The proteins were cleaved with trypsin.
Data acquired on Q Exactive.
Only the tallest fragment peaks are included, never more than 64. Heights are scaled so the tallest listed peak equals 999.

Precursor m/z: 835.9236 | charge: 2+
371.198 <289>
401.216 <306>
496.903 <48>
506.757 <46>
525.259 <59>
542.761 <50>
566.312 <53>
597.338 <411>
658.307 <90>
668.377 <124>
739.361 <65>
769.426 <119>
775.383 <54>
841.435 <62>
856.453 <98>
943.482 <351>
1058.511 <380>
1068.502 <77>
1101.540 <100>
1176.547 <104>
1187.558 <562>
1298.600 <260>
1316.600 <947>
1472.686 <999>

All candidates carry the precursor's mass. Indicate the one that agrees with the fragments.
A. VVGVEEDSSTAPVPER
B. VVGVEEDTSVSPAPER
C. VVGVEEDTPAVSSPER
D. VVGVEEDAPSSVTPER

A, peptide VVGVEEDSSTAPVPER. Tally of matched b and y ions: 10 for A, 6 for B, 6 for C and 7 for D.

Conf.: 0.90
Peak annotations:
- y3, 401.216
- y5, 597.338
- y6, 668.377
- y7, 769.426
- y8, 856.453
- y9, 943.482
- y10, 1058.511
- y11, 1187.558
- y12-H2O, 1298.600
- y12, 1316.600
- y14, 1472.686